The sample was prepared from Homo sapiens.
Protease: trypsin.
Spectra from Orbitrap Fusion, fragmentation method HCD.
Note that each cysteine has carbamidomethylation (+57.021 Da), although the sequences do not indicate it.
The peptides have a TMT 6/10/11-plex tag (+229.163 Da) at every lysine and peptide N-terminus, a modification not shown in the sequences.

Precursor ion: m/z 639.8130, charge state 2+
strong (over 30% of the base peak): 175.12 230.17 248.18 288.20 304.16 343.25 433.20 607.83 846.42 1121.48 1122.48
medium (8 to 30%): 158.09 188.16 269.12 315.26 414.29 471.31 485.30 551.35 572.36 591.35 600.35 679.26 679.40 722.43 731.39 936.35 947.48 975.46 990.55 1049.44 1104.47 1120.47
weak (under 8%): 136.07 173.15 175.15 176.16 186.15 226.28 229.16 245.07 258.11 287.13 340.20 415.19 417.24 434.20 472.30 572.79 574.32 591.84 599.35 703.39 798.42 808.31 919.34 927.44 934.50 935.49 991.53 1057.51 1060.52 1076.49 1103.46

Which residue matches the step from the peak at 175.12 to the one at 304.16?
The residue matching the gap of 129.04 is glutamate (E), residue mass 129.04.

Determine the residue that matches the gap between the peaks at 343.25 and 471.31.
The observed gap, 128.06, agrees with the residue mass of glutamine (Q), 128.06.

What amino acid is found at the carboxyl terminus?
R, that is, arginine.

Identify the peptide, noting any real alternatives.
  LQEMDEER (near certain)

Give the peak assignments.
ion	m/z
y1-NH3	158.09
y1	175.12
whole tag	230.17
internal DE	245.07
internal QE	258.11
y2-NH3	287.13
y2	304.16
a1	315.26
b1	343.25
y3-H2O	415.19
y3	433.20
b2	471.31
a3	572.36
b3	600.35
b4	731.39
y6	808.31
b5	846.42
y7-NH3	919.34
b6	975.46